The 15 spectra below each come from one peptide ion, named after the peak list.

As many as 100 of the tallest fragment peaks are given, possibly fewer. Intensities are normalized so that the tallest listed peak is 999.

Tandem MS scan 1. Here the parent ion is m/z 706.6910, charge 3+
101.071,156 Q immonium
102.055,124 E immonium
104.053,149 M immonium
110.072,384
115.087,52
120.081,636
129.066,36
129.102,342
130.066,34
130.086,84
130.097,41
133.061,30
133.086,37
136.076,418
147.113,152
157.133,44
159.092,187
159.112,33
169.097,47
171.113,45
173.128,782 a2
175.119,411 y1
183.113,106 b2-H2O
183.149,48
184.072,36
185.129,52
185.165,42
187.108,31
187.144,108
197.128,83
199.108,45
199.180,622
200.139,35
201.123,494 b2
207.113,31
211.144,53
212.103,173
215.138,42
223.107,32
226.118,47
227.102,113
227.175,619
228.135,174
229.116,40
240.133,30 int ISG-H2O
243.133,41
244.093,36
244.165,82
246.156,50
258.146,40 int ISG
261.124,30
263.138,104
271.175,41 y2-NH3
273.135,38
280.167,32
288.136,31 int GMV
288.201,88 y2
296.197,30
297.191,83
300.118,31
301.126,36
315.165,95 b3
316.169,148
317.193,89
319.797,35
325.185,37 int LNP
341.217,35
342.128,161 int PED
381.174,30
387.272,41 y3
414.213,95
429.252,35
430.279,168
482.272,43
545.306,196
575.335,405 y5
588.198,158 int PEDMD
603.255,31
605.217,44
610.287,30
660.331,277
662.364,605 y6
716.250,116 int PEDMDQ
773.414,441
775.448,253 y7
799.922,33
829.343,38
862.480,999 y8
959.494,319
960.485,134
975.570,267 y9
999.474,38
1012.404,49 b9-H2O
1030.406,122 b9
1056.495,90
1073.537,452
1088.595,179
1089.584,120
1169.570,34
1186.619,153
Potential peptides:
1. SLNPEDMDQLISISGMVIR - 0.99

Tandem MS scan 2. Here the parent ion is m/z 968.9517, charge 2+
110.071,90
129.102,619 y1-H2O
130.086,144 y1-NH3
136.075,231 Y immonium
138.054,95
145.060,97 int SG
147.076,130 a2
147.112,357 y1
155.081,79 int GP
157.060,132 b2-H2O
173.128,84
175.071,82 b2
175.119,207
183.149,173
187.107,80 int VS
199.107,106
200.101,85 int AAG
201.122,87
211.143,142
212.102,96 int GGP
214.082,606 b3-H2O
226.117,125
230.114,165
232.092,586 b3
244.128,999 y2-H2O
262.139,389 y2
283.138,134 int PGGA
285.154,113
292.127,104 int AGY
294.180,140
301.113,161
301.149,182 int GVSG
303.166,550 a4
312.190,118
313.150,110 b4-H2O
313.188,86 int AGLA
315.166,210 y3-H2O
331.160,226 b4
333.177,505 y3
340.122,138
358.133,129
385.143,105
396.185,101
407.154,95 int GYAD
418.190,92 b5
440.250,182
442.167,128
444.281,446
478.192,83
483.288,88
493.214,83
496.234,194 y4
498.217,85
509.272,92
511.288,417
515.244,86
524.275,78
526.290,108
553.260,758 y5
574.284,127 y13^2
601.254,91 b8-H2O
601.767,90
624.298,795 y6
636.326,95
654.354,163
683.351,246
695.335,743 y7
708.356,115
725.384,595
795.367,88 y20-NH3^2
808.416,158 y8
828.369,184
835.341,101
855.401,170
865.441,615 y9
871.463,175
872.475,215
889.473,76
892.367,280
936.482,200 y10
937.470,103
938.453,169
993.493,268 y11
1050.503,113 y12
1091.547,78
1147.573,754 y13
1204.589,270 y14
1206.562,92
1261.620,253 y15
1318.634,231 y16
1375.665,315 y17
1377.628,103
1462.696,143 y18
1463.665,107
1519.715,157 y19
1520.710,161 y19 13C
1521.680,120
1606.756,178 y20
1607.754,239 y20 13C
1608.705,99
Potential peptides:
1. SSGVSGSGGGGPGGAGLAAGYADK - 0.99

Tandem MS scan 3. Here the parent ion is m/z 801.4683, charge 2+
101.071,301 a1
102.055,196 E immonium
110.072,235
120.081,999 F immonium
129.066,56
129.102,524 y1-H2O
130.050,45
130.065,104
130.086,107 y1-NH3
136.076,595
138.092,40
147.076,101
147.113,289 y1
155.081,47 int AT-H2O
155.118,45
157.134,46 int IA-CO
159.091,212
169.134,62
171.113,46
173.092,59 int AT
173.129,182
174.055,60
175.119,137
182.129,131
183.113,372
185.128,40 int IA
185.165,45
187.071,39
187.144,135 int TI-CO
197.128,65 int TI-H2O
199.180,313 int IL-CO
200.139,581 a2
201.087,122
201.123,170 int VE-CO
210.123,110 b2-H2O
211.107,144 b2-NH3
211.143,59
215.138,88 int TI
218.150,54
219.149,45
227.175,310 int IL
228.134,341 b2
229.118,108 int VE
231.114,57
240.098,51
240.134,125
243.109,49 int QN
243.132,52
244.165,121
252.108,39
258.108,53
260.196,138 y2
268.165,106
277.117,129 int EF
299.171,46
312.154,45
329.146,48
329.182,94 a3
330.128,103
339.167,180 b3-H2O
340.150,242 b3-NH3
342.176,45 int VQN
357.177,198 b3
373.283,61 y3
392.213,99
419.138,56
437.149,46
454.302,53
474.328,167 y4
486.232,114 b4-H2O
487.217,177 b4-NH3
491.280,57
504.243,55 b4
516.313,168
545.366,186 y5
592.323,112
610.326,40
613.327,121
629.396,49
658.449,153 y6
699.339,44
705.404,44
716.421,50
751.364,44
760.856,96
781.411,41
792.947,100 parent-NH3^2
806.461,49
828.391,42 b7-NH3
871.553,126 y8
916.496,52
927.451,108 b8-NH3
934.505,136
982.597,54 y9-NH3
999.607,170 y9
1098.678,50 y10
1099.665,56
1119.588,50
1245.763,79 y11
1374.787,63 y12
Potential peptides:
1. QVEFVQNVIATILK - 0.99

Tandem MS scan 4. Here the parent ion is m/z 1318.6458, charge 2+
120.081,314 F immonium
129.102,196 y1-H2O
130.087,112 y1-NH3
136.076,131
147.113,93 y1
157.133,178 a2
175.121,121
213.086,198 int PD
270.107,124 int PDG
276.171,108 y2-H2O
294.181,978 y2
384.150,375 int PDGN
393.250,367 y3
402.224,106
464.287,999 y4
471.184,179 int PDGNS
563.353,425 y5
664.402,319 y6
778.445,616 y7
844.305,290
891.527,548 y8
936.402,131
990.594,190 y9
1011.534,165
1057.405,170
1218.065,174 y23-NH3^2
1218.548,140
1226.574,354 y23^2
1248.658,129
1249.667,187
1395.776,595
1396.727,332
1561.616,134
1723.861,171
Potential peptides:
1. ALPDGNSGNSDNVFEEVINTVAVFK - 0.99

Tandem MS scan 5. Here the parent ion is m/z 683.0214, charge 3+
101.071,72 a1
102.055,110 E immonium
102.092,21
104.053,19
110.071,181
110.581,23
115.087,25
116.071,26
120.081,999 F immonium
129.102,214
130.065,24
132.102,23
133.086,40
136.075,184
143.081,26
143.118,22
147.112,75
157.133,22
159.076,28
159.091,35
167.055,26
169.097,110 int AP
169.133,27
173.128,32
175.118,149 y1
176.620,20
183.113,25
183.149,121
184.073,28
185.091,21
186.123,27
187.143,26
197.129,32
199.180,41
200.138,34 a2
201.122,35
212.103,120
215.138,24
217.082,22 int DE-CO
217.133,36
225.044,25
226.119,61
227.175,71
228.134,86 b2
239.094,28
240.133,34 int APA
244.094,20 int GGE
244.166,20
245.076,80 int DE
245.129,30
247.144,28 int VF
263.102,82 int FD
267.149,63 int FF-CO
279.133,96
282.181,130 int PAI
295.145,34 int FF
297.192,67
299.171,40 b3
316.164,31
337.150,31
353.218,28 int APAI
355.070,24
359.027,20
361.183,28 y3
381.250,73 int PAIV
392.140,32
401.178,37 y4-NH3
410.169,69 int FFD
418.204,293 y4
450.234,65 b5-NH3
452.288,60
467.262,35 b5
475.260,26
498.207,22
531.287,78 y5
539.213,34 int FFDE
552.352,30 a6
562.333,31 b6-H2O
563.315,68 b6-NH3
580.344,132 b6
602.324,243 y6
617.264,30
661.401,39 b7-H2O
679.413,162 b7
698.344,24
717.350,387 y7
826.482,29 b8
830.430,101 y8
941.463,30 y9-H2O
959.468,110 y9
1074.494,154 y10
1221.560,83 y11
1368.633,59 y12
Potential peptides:
1. QVAPAIVFFDEIDAIGGER - 0.99

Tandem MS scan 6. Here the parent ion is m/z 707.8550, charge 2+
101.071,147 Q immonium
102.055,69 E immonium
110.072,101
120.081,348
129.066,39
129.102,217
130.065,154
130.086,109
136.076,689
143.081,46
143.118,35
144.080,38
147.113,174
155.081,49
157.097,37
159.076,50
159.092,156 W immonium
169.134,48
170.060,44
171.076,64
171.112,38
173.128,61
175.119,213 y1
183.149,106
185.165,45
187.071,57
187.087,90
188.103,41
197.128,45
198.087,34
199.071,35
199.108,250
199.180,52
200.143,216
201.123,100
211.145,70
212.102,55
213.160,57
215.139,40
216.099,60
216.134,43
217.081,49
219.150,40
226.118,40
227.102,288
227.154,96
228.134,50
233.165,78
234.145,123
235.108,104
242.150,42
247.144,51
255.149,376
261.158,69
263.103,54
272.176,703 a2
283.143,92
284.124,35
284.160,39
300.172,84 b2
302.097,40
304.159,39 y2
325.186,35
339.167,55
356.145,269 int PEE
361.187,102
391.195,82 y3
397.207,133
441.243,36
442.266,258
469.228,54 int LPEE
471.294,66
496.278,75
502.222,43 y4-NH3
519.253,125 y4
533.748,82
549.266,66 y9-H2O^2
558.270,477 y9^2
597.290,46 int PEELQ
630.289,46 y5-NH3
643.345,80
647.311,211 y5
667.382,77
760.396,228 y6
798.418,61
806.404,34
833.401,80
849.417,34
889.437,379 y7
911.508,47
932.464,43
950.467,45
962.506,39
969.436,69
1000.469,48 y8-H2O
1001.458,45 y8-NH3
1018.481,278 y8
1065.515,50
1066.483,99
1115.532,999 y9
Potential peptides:
1. WLPEELQQSER - 0.99

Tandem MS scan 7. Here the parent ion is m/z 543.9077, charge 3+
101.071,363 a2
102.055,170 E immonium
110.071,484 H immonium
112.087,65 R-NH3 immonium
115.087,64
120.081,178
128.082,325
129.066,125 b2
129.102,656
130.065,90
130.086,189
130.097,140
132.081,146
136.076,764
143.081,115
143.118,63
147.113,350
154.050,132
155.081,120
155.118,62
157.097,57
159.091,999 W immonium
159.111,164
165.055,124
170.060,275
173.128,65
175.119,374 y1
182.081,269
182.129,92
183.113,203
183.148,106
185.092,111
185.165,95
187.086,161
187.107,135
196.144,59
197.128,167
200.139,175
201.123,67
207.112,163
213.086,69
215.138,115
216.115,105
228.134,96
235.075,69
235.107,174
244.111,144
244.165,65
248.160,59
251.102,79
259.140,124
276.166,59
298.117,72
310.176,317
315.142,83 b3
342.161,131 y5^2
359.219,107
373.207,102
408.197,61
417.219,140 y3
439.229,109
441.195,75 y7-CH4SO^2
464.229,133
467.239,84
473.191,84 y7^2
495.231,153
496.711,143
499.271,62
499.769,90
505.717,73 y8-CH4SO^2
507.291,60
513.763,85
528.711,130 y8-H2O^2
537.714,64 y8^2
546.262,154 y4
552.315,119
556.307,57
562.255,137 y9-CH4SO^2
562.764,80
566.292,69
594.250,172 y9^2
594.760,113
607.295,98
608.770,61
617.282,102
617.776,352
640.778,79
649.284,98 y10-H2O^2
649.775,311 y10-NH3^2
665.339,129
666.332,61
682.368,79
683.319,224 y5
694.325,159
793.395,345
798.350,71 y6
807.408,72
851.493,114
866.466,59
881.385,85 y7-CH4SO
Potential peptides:
1. AGWQLEM(ox)DHENQR - 0.99

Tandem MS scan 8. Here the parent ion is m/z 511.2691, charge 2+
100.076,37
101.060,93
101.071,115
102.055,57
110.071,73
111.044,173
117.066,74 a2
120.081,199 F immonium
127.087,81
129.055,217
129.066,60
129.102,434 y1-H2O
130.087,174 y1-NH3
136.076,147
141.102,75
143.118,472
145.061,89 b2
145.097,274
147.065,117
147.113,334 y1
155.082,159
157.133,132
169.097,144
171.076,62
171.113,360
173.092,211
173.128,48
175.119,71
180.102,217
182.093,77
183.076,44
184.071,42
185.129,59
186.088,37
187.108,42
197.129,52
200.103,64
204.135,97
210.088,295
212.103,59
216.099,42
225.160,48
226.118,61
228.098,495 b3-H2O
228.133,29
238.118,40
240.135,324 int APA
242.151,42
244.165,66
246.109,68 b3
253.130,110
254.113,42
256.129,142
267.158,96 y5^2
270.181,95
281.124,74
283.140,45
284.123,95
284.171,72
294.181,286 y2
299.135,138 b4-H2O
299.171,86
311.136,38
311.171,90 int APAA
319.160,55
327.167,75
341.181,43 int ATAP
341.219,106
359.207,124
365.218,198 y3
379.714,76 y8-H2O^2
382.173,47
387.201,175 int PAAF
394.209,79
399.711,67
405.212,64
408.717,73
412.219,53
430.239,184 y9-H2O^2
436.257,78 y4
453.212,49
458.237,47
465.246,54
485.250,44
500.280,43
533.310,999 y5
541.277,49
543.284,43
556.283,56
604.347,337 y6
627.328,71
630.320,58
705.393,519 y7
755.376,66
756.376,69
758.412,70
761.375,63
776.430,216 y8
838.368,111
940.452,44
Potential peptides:
1. GSTATAPAAFK - 0.99

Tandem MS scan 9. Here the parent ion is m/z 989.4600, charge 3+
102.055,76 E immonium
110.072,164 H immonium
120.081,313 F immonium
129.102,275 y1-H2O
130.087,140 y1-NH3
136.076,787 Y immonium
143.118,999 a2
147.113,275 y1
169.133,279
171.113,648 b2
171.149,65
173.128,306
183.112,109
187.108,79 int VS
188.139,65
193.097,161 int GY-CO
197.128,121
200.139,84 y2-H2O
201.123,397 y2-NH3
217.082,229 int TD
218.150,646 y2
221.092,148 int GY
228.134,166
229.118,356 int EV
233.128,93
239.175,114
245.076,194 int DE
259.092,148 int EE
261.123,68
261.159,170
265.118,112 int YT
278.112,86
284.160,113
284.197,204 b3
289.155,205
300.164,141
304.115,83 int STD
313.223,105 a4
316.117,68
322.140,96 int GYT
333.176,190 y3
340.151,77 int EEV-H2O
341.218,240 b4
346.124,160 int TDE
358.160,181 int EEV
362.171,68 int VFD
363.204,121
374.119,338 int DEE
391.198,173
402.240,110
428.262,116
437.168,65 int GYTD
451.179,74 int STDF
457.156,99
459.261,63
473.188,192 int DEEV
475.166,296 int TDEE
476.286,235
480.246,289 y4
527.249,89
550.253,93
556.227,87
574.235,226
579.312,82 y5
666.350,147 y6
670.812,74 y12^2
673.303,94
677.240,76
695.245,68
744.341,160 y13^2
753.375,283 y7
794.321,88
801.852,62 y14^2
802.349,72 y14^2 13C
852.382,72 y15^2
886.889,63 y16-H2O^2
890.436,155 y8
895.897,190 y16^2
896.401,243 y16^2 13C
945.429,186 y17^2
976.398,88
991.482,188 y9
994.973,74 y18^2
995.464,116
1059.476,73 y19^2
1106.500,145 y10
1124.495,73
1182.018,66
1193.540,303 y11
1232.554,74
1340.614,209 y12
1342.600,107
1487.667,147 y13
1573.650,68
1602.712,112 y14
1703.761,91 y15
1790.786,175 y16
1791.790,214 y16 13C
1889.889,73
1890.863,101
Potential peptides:
1. GILGYTDEEVVSTDFFSDTHSSVFDAK - 0.99

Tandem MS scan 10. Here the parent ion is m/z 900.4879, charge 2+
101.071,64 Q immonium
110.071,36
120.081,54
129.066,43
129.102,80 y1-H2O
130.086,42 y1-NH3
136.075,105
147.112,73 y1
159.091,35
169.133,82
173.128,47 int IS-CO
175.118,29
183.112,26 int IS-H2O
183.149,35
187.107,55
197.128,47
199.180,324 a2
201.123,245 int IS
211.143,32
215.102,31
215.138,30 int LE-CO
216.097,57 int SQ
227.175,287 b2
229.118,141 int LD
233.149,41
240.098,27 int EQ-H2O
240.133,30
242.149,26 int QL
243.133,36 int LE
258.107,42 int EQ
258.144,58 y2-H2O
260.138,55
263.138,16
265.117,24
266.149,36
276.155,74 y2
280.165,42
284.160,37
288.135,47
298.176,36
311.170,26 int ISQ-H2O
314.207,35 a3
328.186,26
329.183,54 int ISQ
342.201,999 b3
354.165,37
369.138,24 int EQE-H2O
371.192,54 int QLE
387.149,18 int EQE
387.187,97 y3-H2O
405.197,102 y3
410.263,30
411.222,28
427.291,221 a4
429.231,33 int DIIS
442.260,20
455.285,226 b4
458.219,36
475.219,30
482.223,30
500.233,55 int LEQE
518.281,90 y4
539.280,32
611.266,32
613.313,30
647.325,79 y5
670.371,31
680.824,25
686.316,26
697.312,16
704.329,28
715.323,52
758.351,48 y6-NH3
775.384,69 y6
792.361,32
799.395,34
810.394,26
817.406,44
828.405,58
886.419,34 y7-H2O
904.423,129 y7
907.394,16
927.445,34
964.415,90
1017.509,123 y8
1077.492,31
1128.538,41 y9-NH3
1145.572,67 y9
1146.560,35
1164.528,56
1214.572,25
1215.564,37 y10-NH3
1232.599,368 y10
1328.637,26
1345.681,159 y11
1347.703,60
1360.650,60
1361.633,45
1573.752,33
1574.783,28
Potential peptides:
1. LLDIISQLEQEIEEK - 0.99

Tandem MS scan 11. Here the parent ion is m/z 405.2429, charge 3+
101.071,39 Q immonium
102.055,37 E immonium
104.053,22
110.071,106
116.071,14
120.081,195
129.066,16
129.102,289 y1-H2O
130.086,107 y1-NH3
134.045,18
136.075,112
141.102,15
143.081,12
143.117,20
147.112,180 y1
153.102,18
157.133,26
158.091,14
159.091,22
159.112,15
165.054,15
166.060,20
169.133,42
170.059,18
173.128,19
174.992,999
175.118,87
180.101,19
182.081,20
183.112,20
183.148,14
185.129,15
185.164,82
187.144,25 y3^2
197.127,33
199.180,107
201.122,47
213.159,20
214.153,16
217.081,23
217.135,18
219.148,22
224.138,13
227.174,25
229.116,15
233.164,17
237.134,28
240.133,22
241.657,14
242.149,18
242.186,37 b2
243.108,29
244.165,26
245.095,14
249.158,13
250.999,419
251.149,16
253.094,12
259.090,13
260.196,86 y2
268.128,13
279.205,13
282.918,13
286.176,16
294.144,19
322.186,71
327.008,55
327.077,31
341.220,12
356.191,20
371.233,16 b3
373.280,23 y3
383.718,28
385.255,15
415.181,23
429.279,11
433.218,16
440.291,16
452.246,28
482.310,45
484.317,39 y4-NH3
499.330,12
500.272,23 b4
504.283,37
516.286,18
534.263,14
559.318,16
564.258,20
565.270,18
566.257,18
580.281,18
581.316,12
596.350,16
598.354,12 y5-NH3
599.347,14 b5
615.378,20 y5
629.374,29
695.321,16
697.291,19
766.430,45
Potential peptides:
1. LKEEVNQIIK - 0.90

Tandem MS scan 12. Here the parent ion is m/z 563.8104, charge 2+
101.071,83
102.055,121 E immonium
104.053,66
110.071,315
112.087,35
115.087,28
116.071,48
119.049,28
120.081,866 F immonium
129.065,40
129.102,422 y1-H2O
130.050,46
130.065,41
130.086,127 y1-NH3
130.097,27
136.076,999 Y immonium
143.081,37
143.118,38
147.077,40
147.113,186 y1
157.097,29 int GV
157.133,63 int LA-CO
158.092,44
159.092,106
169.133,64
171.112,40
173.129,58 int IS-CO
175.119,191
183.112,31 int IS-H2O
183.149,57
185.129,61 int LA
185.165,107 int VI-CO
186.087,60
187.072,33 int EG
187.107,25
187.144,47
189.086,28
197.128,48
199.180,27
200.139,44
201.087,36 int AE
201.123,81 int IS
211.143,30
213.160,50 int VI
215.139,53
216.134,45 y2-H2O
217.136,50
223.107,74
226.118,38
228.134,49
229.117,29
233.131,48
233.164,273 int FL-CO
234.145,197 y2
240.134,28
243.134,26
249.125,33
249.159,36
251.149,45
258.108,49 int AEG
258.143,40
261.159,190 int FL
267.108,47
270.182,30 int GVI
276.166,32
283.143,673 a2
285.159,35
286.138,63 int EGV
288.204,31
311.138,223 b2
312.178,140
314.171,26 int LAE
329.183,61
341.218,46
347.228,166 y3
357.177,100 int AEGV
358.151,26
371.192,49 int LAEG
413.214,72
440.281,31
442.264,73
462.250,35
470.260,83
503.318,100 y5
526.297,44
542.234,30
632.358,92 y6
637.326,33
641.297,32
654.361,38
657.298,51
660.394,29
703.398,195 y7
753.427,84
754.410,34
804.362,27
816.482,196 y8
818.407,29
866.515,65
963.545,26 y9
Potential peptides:
1. YFLAEGVISK - 0.99

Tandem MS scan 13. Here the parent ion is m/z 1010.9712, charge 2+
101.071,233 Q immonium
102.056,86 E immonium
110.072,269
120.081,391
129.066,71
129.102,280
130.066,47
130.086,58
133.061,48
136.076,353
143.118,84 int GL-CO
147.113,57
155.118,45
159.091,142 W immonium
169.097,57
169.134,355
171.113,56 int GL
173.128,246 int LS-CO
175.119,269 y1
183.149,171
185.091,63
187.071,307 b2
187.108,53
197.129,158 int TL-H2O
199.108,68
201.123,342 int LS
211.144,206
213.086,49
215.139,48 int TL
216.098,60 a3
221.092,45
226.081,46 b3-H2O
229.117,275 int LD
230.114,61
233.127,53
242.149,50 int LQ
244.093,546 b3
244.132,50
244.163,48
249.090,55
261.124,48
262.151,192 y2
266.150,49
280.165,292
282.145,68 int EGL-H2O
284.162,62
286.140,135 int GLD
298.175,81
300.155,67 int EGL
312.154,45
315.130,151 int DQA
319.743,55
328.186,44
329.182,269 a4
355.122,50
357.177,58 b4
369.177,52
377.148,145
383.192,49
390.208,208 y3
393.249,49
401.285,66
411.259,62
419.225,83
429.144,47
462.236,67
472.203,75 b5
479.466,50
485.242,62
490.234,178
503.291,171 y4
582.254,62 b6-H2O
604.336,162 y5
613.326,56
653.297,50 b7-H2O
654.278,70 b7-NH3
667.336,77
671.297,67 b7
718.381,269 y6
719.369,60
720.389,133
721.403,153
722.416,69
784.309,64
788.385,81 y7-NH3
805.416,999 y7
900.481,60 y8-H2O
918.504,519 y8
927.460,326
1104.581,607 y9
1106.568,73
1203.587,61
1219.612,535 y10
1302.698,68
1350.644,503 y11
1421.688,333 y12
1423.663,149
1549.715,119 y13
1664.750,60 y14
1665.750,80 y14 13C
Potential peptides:
1. GEGLDQAMDWLSNTLQSR - 0.99

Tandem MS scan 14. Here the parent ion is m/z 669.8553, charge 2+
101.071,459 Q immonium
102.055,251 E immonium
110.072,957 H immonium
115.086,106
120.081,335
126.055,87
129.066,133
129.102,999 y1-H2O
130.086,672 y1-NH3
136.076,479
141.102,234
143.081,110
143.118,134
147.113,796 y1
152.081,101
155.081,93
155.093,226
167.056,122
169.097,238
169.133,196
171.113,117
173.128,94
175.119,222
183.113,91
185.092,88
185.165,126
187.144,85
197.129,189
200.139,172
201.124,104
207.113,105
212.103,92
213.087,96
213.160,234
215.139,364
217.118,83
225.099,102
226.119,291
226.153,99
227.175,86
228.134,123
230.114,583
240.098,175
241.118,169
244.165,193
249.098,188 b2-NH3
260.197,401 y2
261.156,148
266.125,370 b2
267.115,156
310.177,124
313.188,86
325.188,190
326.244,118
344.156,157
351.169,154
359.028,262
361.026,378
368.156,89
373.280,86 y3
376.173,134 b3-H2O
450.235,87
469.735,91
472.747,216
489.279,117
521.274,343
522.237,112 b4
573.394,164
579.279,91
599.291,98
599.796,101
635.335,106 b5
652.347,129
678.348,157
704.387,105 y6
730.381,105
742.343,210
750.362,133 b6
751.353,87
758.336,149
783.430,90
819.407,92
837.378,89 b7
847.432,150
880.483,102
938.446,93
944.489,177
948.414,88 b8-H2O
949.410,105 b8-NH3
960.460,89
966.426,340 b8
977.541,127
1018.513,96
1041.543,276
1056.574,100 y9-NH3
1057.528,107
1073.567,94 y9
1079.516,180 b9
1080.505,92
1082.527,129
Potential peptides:
1. HQQQIDSEILK - 0.99

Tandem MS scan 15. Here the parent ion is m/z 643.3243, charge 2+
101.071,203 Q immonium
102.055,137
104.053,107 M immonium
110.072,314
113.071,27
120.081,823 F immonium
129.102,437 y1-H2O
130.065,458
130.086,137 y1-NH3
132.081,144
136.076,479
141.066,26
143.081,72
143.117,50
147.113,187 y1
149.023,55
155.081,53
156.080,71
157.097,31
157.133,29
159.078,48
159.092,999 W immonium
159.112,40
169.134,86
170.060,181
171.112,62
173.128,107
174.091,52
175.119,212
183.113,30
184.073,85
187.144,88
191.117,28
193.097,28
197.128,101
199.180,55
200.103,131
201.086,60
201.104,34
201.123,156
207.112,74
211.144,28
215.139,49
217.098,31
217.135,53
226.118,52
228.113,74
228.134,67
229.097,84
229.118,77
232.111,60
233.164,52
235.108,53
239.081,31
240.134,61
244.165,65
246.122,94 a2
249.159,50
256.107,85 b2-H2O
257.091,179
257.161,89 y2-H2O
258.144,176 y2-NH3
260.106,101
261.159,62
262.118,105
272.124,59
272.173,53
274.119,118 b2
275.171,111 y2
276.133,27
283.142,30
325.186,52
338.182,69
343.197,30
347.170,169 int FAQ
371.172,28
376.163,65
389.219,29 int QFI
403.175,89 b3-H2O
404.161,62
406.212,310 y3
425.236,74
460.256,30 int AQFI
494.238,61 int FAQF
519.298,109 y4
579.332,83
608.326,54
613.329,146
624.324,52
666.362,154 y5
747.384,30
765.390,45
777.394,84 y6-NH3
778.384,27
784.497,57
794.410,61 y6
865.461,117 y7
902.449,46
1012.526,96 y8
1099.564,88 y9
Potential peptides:
1. WSFAQFIMQK - 0.99

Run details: The sample was taken from Drosophila melanogaster. Protein cleavage by trypsin. Fragment spectra were generated by HCD and measured on Q Exactive.